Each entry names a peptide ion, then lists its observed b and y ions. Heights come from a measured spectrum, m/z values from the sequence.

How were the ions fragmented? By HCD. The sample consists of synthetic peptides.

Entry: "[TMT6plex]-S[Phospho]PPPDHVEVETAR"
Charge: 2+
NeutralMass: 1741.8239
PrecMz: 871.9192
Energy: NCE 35
productMz: [175.1190,246.1561,347.2037,397.1686,470.7100,476.2463,520.2442,575.3148,576.7858,584.7655,625.3122,634.2997,673.8386,704.3574,803.4258,940.4847,1055.5116,1152.5643,1249.6172,1346.6699]
height: [170,30,140,999,50,40,20,140,60,30,350,20,320,80,60,709,30,170,330,949]
ion: ["y1","y2","y3","b1","b6++","y4","b7++","y5","y10++","b8++","y11++","b9++","y12++","y6","y7","y8","y9","y10","y11","y12"]

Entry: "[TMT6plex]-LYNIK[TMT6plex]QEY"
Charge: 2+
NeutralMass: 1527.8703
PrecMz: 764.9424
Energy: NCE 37
productMz: [182.0812,343.2543,506.3176,545.8549,609.8842,620.3605,674.4055,733.4446,796.4402,909.5243,1023.5672,1186.6306]
height: [50,859,709,370,380,999,519,619,739,649,450,599]
ion: ["y1","b1","b2","b5++","b6++","b3","b7++","b4","y4","y5","y6","y7"]

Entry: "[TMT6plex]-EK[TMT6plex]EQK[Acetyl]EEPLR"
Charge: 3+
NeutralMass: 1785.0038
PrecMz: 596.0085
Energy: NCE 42
productMz: [175.1190,288.2030,358.7390,359.2128,385.2558,423.2603,487.2896,514.2984,572.3423,636.8636,643.3409,701.3849,714.4064,716.4707,749.9113,806.4534,813.4465,941.5051,973.5718,1070.5476,1143.6774,1272.7200]
height: [999,30,80,180,799,210,250,230,430,589,130,519,100,20,80,160,100,90,30,70,20,30]
ion: ["y1","y2","b2++","b1","y3","b3++","b4++","y4","b5++","b6++","y5","b7++","y9++","b2","b8++","b9++","y6","y7","b4","y8","b5","b6"]

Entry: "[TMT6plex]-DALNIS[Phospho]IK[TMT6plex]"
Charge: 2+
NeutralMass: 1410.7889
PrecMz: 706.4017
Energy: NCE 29
productMz: [345.1971,376.2757,416.2343,489.3598,529.3184,643.3613,656.3582,756.4453,883.4852,1067.6063]
height: [569,999,320,889,519,519,130,330,60,130]
ion: ["b1","y1","b2","y2","b3","b4","y3","b5","y5","y7"]

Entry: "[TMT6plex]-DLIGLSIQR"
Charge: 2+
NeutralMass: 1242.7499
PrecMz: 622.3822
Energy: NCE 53
productMz: [175.1190,303.1775,345.1971,416.2616,458.2812,503.2936,571.3653,628.3867,673.3992,741.4708,899.5673]
height: [370,60,999,20,440,20,140,300,20,40,20]
ion: ["y1","y2","b1","y3","b2","y4","b3","b4","y6","b5","y8"]

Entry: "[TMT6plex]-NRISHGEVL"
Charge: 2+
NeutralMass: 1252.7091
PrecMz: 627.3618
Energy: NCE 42
productMz: [132.1019,231.1703,419.2483,447.7590,500.3142,512.2803,561.8145,700.4304,1023.5533]
height: [30,50,170,260,70,999,80,50,60]
ion: ["y1","y2","b5++","b6++","b2","b7++","b8++","b4","b7"]

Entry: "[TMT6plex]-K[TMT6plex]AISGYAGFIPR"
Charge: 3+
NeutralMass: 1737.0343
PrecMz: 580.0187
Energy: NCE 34
productMz: [175.1190,272.1717,294.2177,329.7362,385.2558,386.2783,429.7943,458.3050,532.3242,539.8367,575.3552,587.4281,589.3456,603.8660,658.4652,660.3828,677.4002,733.9422,771.5493,782.4686,823.4461,880.4676,915.6028,967.4996,1080.5836,1151.6207,1206.7247,1353.7931]
height: [160,230,180,450,50,589,230,220,40,310,290,30,210,999,20,190,689,200,20,30,50,120,20,300,50,80,30,20]
ion: ["y1","y2","b1++","b2++","y3","b3++","b4++","b5++","y4","b6++","b7++","b1","y5","b8++","b2","y6","b9++","b10++","b3","b11++","y7","y8","b5","y9","y10","y11","b8","b9"]

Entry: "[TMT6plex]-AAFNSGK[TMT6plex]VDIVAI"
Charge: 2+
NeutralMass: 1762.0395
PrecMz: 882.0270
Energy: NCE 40
productMz: [203.1390,301.2073,302.2074,372.2444,519.3129,567.8372,617.3714,629.3868,633.3558,674.8849,720.3878,731.4269,731.9270,777.4092,780.9611,816.4797]
height: [20,260,30,250,80,120,40,40,90,999,30,130,120,50,50,20]
ion: ["y2","b1","y3","b2","b3","b7++","b8++","y6","b4","b9++","b5","b10++","y12++","b6","b11++","b12++"]

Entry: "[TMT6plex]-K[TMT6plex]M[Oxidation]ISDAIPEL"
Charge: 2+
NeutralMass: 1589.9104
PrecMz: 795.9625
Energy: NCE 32
productMz: [261.1445,358.1973,471.2813,525.3069,560.8254,587.4281,617.3675,665.8939,730.4152,734.4635,847.5475,1049.6066,1120.6437,1233.7277]
height: [80,789,20,889,999,70,470,10,40,10,20,130,210,170]
ion: ["y2","y3","y4","b5++","b6++","b1","b7++","b8++","b9++","b2","b3","b5","b6","b7"]

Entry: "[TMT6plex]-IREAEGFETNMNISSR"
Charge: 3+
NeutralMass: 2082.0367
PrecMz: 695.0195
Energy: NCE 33
productMz: [175.1190,343.2543,349.1830,414.7425,443.2532,462.2671,516.7874,576.3100,581.3087,631.8326,688.8540,707.3505,754.3743,811.3958,821.3934,922.4411,954.9698]
height: [428,143,285,428,143,285,285,428,999,428,856,428,285,428,285,428,143]
ion: ["y1","b1","y3","b5++","b6++","y4","b7++","y5","b8++","b9++","b10++","y6","b11++","b12++","y7","y8","b15++"]